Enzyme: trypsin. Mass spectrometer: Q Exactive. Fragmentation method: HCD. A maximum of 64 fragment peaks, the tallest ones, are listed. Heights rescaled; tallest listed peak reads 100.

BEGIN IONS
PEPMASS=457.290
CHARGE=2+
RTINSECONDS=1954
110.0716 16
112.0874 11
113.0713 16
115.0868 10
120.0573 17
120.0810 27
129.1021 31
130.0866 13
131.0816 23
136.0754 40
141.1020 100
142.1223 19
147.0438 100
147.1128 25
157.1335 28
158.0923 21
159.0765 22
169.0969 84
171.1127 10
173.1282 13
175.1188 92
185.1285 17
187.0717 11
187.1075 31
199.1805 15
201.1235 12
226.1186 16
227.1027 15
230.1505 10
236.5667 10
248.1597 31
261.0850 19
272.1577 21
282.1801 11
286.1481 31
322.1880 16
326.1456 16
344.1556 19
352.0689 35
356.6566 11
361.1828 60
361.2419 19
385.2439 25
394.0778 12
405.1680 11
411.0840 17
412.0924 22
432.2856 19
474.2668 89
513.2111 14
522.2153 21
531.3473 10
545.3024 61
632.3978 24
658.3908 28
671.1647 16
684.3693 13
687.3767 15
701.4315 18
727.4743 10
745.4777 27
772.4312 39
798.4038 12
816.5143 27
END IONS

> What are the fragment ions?
y1 147.1128
y2 248.1597
y3 361.2419
y4 432.2856
y5 531.3473
y6 632.3978
y7 745.4777
y8 816.5143
b2 169.0969
b3 282.1801
y1-H2O 129.1021
y1-NH3 130.0866
y2-H2O 230.1505
y7-H2O 727.4743
a2 141.1020
internal TVA 272.1577
internal ALTV 385.2439

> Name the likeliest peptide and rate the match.
PALTVALTK [high]

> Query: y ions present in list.
y1, y2, y3, y4, y5, y6, y7 and y8.

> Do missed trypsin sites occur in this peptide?
No site was missed.

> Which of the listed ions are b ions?
b2 and b3.